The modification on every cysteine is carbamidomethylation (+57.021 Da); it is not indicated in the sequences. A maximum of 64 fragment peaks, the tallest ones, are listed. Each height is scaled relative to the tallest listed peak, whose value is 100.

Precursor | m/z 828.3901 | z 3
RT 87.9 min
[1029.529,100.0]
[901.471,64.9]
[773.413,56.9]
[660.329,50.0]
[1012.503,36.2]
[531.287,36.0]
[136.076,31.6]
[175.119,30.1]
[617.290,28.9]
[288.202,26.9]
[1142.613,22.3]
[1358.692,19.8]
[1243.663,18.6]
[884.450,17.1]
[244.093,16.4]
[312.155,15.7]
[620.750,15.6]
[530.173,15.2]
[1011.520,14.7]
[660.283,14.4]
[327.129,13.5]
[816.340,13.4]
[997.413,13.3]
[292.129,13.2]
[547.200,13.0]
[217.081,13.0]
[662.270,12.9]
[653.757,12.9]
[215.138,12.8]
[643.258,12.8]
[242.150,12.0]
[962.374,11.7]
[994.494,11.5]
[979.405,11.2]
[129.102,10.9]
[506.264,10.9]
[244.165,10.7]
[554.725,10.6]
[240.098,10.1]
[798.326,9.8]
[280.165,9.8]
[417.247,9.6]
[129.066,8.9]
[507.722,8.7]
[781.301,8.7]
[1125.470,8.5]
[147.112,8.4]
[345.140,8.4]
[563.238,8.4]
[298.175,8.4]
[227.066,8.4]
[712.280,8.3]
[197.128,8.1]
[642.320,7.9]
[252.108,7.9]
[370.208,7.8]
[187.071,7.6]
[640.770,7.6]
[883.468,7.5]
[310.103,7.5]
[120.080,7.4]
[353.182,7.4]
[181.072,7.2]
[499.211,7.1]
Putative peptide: (+43.01)-HNHDLSSYQDTIQQLENELR - high, 99%
Elemental formula: C103H159N33O39
Matched intensity: 79%
Bond coverage: 15 of 19
Protein match: Neurofilament medium polypeptide (NEFM, P07197)
Protein positions: 352-371
Organism: Homo sapiens
Precursor neutral mass: 2482.148 Da
Peak labels: 136.076 (imm(Y)), 175.119 (y1), 181.072 (b1), 197.128 (internal TI-18), 215.138 (internal TI), 217.081 (internal DT), 242.150 (internal IQ), 244.093 (internal QD), 252.108 (internal NH), 288.202 (y2), 292.129 (internal YQ), 327.129 (internal QDT-18), 345.140 (internal QDT), 370.208 (internal IQQ), 417.247 (y3), 499.211 (b8^2), 506.264 (y8-18^2), 530.173 (b4-17), 531.287 (y4), 547.200 (b4), 554.725 (b9-17^2), 563.238 (b9^2), 620.750 (b10^2), 642.320 (y5-18), 643.258 (b5-17), 660.283 (b5), 660.329 (y5), 662.270 (b11-18^2), 773.413 (y6), 816.340 (b7-18), 883.468 (y7-18), 884.450 (y7-17), 901.471 (y7), 979.405 (b8-18), 997.413 (b8), 1011.520 (y8-18), 1012.503 (y8-17), 1029.529 (y8), 1125.470 (b9), 1142.613 (y9), 1243.663 (y10), 1358.692 (y11)

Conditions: The sample derives from Homo sapiens. The sample: clinical group: histologically normal; time: fetal; material: brain; extract: basic reversed-phase peptide fractionation; method: basic reversed-phase fractionation, LTQ Orbitrap Elite; fraction: 03. The enzyme used for digestion was trypsin. Tandem mass spectra were obtained by HCD.